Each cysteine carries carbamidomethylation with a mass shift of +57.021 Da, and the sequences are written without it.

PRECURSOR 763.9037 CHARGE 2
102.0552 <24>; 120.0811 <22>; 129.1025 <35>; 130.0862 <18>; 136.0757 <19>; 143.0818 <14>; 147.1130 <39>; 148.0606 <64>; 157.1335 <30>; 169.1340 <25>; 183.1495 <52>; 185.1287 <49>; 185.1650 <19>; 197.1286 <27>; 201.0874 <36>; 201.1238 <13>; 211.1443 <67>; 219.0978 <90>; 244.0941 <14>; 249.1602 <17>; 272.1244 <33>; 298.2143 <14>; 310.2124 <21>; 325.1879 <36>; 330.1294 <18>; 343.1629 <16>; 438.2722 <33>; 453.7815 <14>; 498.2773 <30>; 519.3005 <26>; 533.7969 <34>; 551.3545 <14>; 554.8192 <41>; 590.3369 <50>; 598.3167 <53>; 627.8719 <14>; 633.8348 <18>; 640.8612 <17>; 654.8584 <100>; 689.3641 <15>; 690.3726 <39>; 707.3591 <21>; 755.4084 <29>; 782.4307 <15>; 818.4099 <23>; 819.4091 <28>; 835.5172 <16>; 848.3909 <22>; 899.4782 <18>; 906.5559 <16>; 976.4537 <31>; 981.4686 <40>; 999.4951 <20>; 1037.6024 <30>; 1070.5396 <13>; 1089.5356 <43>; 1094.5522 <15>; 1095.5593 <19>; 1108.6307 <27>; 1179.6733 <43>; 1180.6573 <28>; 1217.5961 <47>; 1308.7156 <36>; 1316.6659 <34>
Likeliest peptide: LPVQLQRAMAAEAE
How sure: confident, 99%
Formula: C65H111N19O21S; Theoretical neutral mass: 1525.7923 Da; Mass error: +0.4 ppm; Explained intensity: 63%; Bond coverage: 13 of 13; Organism: Homo sapiens; Measured neutral mass: 1525.793 Da
Fragment matches: y1 148.0606, y2 219.0978, y8 848.3909, y9 976.4537, y10 1089.5356, y11 1217.5961, y12 1316.6659, y13++ 707.3591, b2 211.1443, b3 310.2124, b4 438.2722, b5 551.3545, b7 835.5172, b8 906.5559, b8++ 453.7815, b9 1037.6024, b9++ 519.3005, b10 1108.6307, b10++ 554.8192, b11 1179.6733, b11++ 590.3369, b12 1308.7156, b12++ 654.8584, b13++ 690.3726, y2-H2O 201.0874, y3-H2O 330.1294, a2 183.1495, int AA 143.0818, int PV-CO 169.1340, int PV 197.1286, int AAE 272.1244, int PVQ 325.1879, int AAEA 343.1629, imm(E) 102.0552

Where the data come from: Source organism: Homo sapiens. Sample details: method: Q Exactive, LC-MS/MS. Fragmented by HCD.